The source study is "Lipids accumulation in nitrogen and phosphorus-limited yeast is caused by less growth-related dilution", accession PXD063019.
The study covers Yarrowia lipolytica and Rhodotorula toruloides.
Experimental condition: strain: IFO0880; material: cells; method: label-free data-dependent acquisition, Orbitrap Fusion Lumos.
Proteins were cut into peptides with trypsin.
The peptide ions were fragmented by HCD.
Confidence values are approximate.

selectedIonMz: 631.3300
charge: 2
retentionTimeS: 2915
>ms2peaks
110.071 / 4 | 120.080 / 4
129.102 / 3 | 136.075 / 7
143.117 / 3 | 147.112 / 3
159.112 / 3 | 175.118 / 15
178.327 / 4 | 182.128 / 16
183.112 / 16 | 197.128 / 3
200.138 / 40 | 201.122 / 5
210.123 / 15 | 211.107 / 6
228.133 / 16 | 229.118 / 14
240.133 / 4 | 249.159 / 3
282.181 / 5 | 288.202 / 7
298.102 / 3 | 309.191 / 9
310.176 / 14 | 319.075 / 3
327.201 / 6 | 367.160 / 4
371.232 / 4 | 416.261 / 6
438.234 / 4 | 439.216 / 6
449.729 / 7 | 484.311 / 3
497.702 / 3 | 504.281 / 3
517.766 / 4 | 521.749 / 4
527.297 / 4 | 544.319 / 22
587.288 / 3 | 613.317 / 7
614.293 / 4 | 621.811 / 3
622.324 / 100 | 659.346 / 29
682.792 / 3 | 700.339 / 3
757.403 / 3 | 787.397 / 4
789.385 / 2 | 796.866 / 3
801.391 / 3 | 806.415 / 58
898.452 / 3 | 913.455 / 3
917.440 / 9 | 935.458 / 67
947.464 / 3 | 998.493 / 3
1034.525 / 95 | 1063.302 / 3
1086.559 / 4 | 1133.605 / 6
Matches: {"QVVEFDQQLR": "almost certain"}
Modifications: none
Formula: C55H88N16O18
Calculated monoisotopic mass: 1260.6463 Da
Mass error: -0.6 ppm
Intensity explained: 77%
Bond coverage: 8 of 9
Neutral mass: 1260.645 Da
Termini: one end was not made by the enzyme
Identified fragments: y1 175.118; y2 288.202; y3 416.261; y4 544.319; y5 659.346; y6 806.415; y7 935.458; y8 1034.525; y8^2+ 517.766; b2 228.133; b3 327.201; y4-NH3 527.297; y6-NH3 789.385; y7-H2O 917.440; b2-H2O 210.123; b2-NH3 211.107; b3-H2O 309.191; b3-NH3 310.176; b4-H2O 438.234; b4-NH3 439.216; a2 200.138; p-H2O^2+ 622.324; int. VE-CO 201.122; int. VE 229.118; Imm-F 120.080